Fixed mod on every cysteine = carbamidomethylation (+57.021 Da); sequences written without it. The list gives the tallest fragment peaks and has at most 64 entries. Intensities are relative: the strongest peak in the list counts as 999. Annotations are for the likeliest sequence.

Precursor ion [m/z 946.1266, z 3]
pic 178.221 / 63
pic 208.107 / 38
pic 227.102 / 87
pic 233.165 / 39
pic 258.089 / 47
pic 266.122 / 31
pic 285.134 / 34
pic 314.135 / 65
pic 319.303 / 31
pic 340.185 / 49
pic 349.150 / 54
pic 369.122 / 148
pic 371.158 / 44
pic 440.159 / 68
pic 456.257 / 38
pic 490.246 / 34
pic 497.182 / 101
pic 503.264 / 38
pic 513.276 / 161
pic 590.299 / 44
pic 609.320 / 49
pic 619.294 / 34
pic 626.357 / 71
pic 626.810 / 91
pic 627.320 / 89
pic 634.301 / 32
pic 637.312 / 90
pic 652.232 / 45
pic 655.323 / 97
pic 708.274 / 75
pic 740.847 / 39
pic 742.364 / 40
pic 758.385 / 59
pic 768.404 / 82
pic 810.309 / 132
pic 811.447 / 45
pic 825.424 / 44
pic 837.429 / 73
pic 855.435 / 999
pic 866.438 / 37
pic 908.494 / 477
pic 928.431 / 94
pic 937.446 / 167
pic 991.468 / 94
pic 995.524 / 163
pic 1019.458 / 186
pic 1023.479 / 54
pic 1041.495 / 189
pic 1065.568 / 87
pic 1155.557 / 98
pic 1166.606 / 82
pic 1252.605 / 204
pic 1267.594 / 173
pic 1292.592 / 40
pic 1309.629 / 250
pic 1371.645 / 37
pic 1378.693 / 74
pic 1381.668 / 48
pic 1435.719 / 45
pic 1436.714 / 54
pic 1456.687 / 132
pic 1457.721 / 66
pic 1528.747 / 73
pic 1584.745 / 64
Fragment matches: 227.102 = internal EP | 233.165 = a2 | 258.089 = internal PC | 266.122 = internal QH | 314.135 = internal SEP | 340.185 = internal PEI | 371.158 = internal GSEP | 456.257 = y4 | 513.276 = y5 | 626.357 = y6 | 626.810 = y12^2 | 627.320 = a5 | 634.301 = b11^2 | 637.312 = b5-H2O | 655.323 = b5 | 768.404 = b6 | 811.447 = y8 | 825.424 = b7 | 908.494 = y9 | 995.524 = y10 | 1023.479 = b9-H2O | 1041.495 = b9 | 1155.557 = y11 | 1252.605 = y12 | 1267.594 = b11 | 1292.592 = y13-NH3 | 1309.629 = y13 | 1456.687 = y14 | 1584.745 = b14
Shortlist:
1. IFEQHLGSEPEIFGPCSPGQLGPSPR (99%)
Chemical formula: C126H190N34O39S
Theoretical neutral mass: 2835.3650 Da
Backbone bonds with an ion: 15 of 25
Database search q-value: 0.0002
Protein match: KICSTOR complex protein SZT2 (SZT2, Q5T011)
Protein positions: 2576-2601
Taxon: Homo sapiens
Residues the ladder does not order: I1-H5, S8-E9, P10-E11, G19-Q20, P23-R26

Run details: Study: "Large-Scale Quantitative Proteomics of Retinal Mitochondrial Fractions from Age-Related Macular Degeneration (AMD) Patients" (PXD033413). Source organism: Homo sapiens. Experimental condition: material: retinal pigment epithelium, organelle-enriched fraction; clinical group: early AMD (Minnesota Grading System stage 2). The proteins were cleaved with trypsin. Acquisition instrument: Orbitrap Fusion Lumos.